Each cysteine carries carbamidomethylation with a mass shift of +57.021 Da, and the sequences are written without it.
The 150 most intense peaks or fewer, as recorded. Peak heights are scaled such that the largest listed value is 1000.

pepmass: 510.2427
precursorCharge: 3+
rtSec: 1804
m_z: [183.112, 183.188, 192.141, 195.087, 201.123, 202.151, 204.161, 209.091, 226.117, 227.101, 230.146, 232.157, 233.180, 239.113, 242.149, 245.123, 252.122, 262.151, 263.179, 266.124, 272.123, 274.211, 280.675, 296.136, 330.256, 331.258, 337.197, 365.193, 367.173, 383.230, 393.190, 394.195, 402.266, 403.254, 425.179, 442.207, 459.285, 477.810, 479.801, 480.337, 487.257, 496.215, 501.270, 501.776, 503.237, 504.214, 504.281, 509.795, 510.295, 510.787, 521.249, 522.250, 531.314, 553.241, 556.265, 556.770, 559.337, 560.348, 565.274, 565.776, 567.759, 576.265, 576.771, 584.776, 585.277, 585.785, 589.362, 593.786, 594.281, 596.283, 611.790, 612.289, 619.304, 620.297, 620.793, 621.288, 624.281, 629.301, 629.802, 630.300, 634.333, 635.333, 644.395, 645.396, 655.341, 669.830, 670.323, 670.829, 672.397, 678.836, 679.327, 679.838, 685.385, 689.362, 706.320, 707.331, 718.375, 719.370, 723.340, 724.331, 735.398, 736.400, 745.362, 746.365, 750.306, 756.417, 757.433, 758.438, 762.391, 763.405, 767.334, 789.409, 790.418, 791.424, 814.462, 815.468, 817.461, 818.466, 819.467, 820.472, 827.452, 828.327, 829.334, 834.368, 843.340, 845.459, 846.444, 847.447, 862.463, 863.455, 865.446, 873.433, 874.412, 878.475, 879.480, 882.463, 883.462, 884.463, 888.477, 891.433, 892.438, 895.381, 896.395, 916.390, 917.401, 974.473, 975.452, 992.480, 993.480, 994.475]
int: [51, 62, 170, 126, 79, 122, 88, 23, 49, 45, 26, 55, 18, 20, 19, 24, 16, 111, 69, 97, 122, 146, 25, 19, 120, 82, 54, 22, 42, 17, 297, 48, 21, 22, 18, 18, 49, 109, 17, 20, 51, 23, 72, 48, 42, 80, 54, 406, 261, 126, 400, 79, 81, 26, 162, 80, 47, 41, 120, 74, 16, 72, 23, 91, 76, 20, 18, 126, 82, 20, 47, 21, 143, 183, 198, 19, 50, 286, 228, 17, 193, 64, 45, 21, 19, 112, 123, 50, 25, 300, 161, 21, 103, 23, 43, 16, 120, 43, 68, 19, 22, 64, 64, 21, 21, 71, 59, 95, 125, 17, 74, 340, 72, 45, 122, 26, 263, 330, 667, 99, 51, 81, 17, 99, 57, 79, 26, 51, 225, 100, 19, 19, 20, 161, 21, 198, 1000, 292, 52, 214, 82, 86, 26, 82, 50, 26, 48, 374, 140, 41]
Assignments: 521.25 (y4) | 992.48 (y8) | 678.84 (y12++) | 393.19 (y3) | 629.30 (y11++) | 629.80 (y11++ isotope) | 891.43 (y7) | 620.79 (y11-NH3++) | 634.33 (y5) | 620.30 (y11-H2O++) | 556.27 (y9-H2O++) | 993.48 (y8 isotope) | 593.79 (y10++) | 762.39 (y6) | 670.32 (y12-NH3++) | 272.12 (b2) | 565.27 (y9++) | 669.83 (y12-H2O++) | 262.15 (y2) | 266.12 (internal AGH) | 584.78 (y10-H2O++) | 895.38 (b8) | 892.44 (y7 isotope) | 556.77 (y9-H2O++ isotope) | 522.25 (y4 isotope) | 585.28 (y10-H2O++ isotope) | 565.78 (y9++ isotope) | 767.33 (b7) | 745.36 (y6-NH3) | 635.33 (y5 isotope) | 670.83 (y12-NH3++ isotope) | 975.45 (y8-NH3) | 394.20 (y3 isotope) | 503.24 (y4-H2O) | 367.17 (internal AGHT) | 994.48 (y8 2nd isotope) | 974.47 (y8-H2O) | 245.12 (y2-NH3) | 496.22 (internal HTEQ) | 365.19 (internal VAGH) | 746.37 (y6-NH3 isotope) | 874.41 (y7-NH3) | 296.14 (internal GHT) | 425.18 (internal GHTE) | 630.30 (y11++ 2nd isotope) | 252.12 (y4-H2O++)
Best candidate: [+43.0058]-EVAGHTEQLQMSR
Estimated probability: 0.99
Elemental formula: C61H101N21O23S
Calculated mass: 1527.7100 Da
Cleavages seen: 11 of 12
Source protein: Keratin, type I cytoskeletal 19 (KRT19, P08727)
Residues: 281-293
Taxon: Homo sapiens
Observed mass: 1527.706 Da

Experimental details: Taxonomy: Homo sapiens. The sample: strain: BT-474; material: cultured breast cancer cells; extract: full proteome, hydrophilic strong anion exchange fractionation; fraction: 8. Proteins were proteolysed with trypsin. The method of fragmentation was HCD.